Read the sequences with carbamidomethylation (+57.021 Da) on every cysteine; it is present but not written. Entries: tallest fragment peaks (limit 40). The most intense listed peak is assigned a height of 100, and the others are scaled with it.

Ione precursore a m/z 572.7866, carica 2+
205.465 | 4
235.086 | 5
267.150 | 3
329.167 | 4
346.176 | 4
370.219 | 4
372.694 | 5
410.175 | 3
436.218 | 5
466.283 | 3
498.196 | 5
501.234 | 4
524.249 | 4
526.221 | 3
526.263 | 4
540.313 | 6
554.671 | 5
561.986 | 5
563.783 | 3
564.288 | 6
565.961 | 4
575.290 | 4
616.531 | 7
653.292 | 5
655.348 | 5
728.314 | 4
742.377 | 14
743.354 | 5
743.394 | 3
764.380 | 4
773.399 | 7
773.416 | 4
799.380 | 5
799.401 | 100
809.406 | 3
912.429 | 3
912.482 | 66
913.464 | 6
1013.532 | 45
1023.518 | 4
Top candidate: MTIGSDFFVK, 99%
Modifications: none
Share of listed intensity explained: 64%
Cleavages seen: 6 of 9
From protein: GTP-binding protein (NEF87_003528, A0ABY6HUQ5)
Species: Candidatus Lokiarchaeum
Order not shown by the fragments: F7-K10
Fragment annotation:
mz,ion
799.40,y7
912.48,y8
1013.53,y9
742.38,y6
540.31,y4
655.35,y5
346.18,b3
563.78,precursor-H2O^2

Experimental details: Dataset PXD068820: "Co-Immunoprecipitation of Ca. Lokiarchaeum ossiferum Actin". The specimen is from Candidatus Lokiarchaeum ossiferum. Sample conditions: material: formaldehyde-crosslinked cell lysate; treatment: anti-Lokiactin antibody pull-down; extract: immunoprecipitation, on-bead digest. Cleavage enzyme: trypsin. Acquired on timsTOF HT.